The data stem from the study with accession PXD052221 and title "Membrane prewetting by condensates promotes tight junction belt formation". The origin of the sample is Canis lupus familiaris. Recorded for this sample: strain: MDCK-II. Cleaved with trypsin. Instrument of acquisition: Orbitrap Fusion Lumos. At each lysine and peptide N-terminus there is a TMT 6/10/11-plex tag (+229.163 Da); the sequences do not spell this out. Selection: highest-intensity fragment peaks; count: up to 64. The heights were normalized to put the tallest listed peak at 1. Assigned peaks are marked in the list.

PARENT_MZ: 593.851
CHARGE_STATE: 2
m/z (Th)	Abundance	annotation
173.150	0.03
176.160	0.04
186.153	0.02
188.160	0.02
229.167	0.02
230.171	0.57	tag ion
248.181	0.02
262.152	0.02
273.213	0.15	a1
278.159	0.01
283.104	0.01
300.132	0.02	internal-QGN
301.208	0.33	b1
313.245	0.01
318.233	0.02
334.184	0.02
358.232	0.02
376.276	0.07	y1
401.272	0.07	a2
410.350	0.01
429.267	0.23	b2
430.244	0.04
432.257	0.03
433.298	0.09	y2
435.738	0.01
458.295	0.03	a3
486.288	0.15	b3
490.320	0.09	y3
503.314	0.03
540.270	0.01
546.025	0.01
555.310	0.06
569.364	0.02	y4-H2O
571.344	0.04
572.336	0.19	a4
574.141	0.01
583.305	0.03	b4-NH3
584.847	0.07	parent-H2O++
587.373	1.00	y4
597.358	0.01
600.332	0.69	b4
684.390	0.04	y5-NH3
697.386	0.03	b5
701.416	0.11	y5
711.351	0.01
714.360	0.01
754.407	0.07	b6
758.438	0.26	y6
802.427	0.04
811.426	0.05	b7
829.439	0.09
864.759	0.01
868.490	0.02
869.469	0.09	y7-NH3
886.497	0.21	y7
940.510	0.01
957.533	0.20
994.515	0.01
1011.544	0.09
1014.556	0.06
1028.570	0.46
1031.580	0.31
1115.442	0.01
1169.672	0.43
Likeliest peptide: AQGNPGGK (prob. 0.99)
Elemental formula: C45[13C]8H89N13[15N]2O15
Intensity explained: 67%
Cleavages seen: 7 of 7
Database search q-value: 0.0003
Protein: LIM domain containing preferred translocation partner in lipoma (LPP, A0A8I3PMT1)
Location: 101-108
Protein's organism: Canis lupus
Neutral mass: 1185.687 Da